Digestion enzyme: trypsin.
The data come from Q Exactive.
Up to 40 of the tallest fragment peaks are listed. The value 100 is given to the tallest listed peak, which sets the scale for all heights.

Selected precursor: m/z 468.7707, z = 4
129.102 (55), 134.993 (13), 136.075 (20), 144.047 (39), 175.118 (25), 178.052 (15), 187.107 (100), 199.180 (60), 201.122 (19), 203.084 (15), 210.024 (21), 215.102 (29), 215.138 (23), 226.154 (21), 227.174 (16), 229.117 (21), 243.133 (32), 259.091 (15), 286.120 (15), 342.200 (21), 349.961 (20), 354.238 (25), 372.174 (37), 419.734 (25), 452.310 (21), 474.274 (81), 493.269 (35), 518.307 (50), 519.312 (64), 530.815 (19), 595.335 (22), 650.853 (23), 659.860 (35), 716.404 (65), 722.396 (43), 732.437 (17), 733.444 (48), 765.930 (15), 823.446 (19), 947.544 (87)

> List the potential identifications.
{"ILDVLEEIPKNAAYRK": "99%"}

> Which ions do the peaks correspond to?
y6 722.40; y8 947.54; y8²⁺ 474.27; y9²⁺ 530.82; y10²⁺ 595.34; y11²⁺ 659.86; y12²⁺ 716.40; y13²⁺ 765.93; y14²⁺ 823.45; b2 227.17; b3 342.20; y1-H2O 129.10; y11-H2O²⁺ 650.85; a2 199.18; internal-LEE 372.17; immonium Y 136.08

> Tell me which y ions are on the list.
y6, y8, y9, y10, y11, y12, y13 and y14.

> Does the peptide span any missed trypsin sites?
The number of missed sites is 2: after K10 and R15.

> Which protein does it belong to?
NADH dehydrogenase [ubiquinone] 1 alpha subcomplex subunit 5 (NDUFA5, Q16718, Homo sapiens), residues 31 to 46.